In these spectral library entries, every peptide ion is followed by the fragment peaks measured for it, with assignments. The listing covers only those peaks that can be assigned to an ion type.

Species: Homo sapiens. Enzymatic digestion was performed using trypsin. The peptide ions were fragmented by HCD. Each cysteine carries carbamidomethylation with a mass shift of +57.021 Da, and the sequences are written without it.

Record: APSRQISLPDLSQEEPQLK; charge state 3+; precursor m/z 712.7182
(101.07;0.135) immonium Q
(129.10;0.828) y1-H2O+
(130.09;0.599) y1-NH3+
(147.11;0.779) y1+
(169.10;0.096) b2+
(228.14;0.234) a3+
(260.20;0.096) y2+
(485.31;0.632) y4+
(614.35;0.279) y5+
(642.33;0.367) y11++
(642.83;0.470) y11++ isotope
(653.38;0.097) b6+
(722.40;0.249) b7-H2O+
(740.40;0.353) b7+
(743.39;0.420) y6+
(825.49;0.369) a8+
(853.49;1.000) b8+
(871.44;0.096) y7+
(958.49;0.517) y8+
(1065.56;0.366) b10+
(1071.57;0.104) y9+
Certainty: secure

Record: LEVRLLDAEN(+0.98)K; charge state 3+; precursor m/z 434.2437
(102.06;0.150) immonium E
(129.10;0.983) y1-H2O+
(130.09;0.636) y1-NH3+
(147.11;1.000) y1+
(215.14;0.468) a2+
(243.13;0.175) b2+
(244.13;0.142) y2-H2O+
(245.11;0.102) y2-NH3+
(262.14;0.647) y2+
(373.17;0.084) y3-H2O+
(385.22;0.069) int. EVR
(462.22;0.203) y4+
(498.30;0.105) b4+
(529.80;0.477) y9++
(577.25;0.107) y5+
(583.39;0.045) a5+
(585.31;0.118) y10-H2O++
(594.32;0.388) y10++
(611.39;0.105) b5+
Certainty: secure

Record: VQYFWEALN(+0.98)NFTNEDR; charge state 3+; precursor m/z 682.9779
(120.08;0.274) immonium F
(136.08;0.055) immonium Y
(157.13;0.074) int. AL-CO
(159.09;0.128) immonium W
(175.12;0.209) y1+
(185.13;0.058) int. AL
(211.11;0.206) b2-NH3+
(228.13;0.513) b2+
(229.12;0.075) int. LN(+0.98)
(230.08;0.072) int. N(+0.98)N
(283.14;0.072) int. YF-CO
(290.15;0.229) y2+
(300.16;0.041) int. ALN(+0.98)
(311.14;0.070) int. YF
(316.13;0.104) int. WE
(334.16;0.084) int. FW
(343.16;0.042) int. LN(+0.98)N
(387.17;0.082) int. WEA
(391.20;0.214) b3+
(401.18;0.036) y3-H2O+
(419.19;0.129) y3+
(439.20;0.053) y7-H2O++
(463.20;0.057) int. FWE
(497.22;0.087) int. YFW
(510.27;0.054) a4+
(533.23;0.426) y4+
(538.27;0.086) b4+
(616.27;0.057) y5-H2O+
(617.26;0.047) y5-NH3+
(626.26;0.060) int. YFWE
(634.28;1.000) y5+
(724.34;0.105) b5+
(763.34;0.046) y6-H2O+
(764.33;0.032) y6-NH3+
(781.35;0.283) y6+
(853.39;0.164) b6+
(877.38;0.034) y7-H2O+
(878.37;0.089) y7-NH3+
(895.39;0.246) y7+
(924.43;0.188) b7+
(992.40;0.062) y8-H2O+
(993.39;0.203) y8-NH3+
(1010.42;0.288) y8+
(1106.48;0.057) y9-NH3+
(1123.51;0.061) y9+
(1177.52;0.039) y10-NH3+
(1194.54;0.032) y10+
Certainty: secure

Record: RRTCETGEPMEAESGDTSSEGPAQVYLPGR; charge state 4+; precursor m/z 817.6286
(101.07;0.092) immonium Q
(102.06;0.070) immonium E
(127.09;0.051) int. GP-CO
(136.08;0.200) immonium Y
(141.10;0.050) int. PA-CO
(155.08;0.088) int. GP
(169.10;0.058) int. PA
(175.12;0.112) y1+
(226.12;0.070) int. GPA
(297.16;0.187) int. PAQ
(312.17;0.078) y3-NH3+
(329.19;0.945) y3+
(354.18;0.105) int. GPAQ
(442.28;0.307) y4+
(495.73;0.222) b8++
(500.79;0.141) y9++
(529.30;0.109) y10++
(605.34;1.000) y5+
(609.77;0.047) b10++
(610.28;0.059) b10++ isotope
(674.29;0.184) b11++
(704.41;0.475) y6+
(709.82;0.108) b12++
(774.34;0.153) b13++
(774.83;0.161) b13++ isotope
(815.44;0.044) y7-NH3+
(832.47;0.239) y7+
(888.38;0.072) b25+++
(903.51;0.081) y8+
(903.88;0.236) b16++
(945.89;0.042) b17-NH3++
(954.40;0.094) b17++
(988.91;0.094) b18-H2O++
(997.92;0.115) b18++
(1000.56;0.220) y9+
(1032.42;0.094) b19-H2O++
(1041.43;0.111) b19++
(1057.59;0.214) y10+
(1097.45;0.049) b20-NH3++
(1105.95;0.320) b20++
(1125.46;0.058) b21-H2O++
(1134.47;0.531) b21++
(1282.56;0.198) b24++
(1332.07;0.075) b25++
(1413.59;0.063) b26++
Certainty: secure